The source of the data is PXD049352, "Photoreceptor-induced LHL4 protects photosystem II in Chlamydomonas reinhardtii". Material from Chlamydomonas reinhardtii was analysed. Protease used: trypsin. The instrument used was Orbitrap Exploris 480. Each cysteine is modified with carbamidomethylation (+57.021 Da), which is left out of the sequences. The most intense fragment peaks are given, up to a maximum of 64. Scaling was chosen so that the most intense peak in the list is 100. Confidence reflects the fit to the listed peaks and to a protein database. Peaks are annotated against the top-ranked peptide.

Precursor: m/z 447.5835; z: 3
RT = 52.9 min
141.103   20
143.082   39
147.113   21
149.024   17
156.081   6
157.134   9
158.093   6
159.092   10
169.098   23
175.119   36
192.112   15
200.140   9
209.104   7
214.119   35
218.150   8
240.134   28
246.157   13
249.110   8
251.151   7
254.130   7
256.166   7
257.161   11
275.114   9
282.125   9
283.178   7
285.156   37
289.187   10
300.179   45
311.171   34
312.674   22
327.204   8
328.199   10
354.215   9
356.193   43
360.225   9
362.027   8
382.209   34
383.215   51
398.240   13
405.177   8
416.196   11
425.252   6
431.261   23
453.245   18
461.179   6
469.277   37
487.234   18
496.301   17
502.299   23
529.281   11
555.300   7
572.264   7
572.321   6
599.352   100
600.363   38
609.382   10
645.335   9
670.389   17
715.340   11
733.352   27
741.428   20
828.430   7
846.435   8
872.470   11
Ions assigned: {"147.11": "y1 +K", "218.15": "y2 +A", "289.19": "y3 +A", "360.23": "y4 +A", "431.26": "y5 +A", "502.30": "y6 +A", "599.35": "y7 +P", "300.18": "y7^2", "670.39": "y8 +A", "741.43": "y9 +A", "872.47": "y10 +M", "143.08": "b2 +AA", "214.12": "b3 +A", "285.16": "b4 +A", "356.19": "b5 +A", "469.28": "b6 +I", "200.14": "y2-H2O", "257.16": "a4", "328.20": "a5", "141.10": "int. AP-CO", "169.10": "int. AP", "240.13": "int. AAP", "256.17": "int. AAI", "311.17": "int. AAPA", "327.20": "int. AAAI", "382.21": "int. PAAAA", "453.25": "int. PAAAAA"}
Potential peptides:
1) AAAAAIMAAPAAAAAK [secure]
PTMs: none
Elemental formula: C58H101N17O17S
Monoisotopic mass: 1339.7282 Da
Mass error: +0.3 ppm
Neutral mass: 1339.729 Da
Order not fixed by the main ion series: none